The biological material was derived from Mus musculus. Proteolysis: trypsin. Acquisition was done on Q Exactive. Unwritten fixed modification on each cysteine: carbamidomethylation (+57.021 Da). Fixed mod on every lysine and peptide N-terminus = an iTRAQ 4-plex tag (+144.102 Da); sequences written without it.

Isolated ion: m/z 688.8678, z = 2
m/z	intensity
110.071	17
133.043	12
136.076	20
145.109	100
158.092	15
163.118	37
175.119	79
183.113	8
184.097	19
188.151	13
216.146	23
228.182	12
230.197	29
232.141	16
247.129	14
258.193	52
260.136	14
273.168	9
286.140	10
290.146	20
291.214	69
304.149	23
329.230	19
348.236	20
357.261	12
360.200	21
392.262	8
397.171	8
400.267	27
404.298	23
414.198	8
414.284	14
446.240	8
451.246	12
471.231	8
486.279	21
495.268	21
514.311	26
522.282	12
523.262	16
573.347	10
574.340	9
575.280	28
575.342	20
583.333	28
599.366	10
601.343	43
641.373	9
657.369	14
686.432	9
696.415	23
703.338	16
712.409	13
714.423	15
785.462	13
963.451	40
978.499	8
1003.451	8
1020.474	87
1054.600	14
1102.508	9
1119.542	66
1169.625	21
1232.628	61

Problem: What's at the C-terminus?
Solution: Arginine, R.

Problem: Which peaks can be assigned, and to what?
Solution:
whole tag 145.11
y9 1020.47
y1 175.12
y10 1119.54
b1 258.19
y8 963.45
a1 230.20
Imm-Y 136.08
y2 290.15
y6 703.34
y1-NH3 158.09
b3 414.28
b2 357.26
y10-NH3 1102.51
y9-NH3 1003.45
int. GVQE 414.20

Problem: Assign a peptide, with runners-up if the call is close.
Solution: LVGPYGVQEDR, probability 0.99